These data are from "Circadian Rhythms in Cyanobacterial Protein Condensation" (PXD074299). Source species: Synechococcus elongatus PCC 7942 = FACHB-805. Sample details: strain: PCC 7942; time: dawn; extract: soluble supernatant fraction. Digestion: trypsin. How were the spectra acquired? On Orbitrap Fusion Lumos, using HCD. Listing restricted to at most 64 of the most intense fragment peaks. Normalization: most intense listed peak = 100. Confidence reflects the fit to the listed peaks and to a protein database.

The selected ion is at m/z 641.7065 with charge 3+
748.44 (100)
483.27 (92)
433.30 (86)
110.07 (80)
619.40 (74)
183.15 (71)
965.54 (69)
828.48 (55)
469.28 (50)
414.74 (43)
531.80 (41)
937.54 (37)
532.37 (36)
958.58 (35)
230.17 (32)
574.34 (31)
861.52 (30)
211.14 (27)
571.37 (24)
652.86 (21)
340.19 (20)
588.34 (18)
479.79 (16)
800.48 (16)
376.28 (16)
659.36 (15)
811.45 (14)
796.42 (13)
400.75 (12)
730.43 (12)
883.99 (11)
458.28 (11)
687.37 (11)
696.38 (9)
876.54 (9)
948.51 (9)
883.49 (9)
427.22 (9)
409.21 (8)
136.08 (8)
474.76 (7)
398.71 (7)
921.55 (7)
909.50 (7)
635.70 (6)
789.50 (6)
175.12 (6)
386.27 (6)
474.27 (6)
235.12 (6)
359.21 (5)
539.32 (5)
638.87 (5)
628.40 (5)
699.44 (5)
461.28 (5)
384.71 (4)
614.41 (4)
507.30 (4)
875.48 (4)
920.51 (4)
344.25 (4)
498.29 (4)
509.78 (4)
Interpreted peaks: 376.28: y1 +K(+229.16), 433.30: y2 +G, 532.37: y3 +V, 619.40: y4 +S, 748.44: y5 +E, 861.52: y6 +I, 958.58: y7 +P, 479.79: y7^2+, 386.27: b1 +(+229.16)-R, 628.40: b3 +LE, 699.44: b4 +A, 828.48: b5 +E, 414.74: b5^2+, 965.54: b6 +H, 483.27: b6^2+, 531.80: b7^2+ +P, 588.34: b8^2+ +I, 652.86: b9^2+ +E, 696.38: b10^2+ +S, 730.43: y5-18, 539.32: y8-18^2+, 811.45: b5-17, 948.51: b6-17, 474.27: b6-18^2+, 474.76: b6-17^2+, 687.37: b10-18^2+, 800.48: a5, 937.54: a6, 635.70: prec-18^3+, 183.15: internal-PI-28, 211.14: internal-PI, 235.12: internal-HP, 340.19: internal-PIE, 427.22: internal-PIES, 110.07: imm. H, 230.17: cleaved tag
Best candidate: (+229.16)-RLEAEHPIESVGK(+229.16), probability 99%
Chemical formula: C79[13C]8H145N21[15N]2O25 | Theoretical neutral mass: 1922.0991 Da | Precursor mass error: -0.7 ppm | Backbone bonds with an ion: 11 of 12
Apparently also in the isolation window: (+229.16)-LSGGDHLHSGTVVGK(+229.16) (3+, m/z 641.37): 659.36: b5, 789.50: y6, 796.42: b6, 876.54: y7, 909.50: b7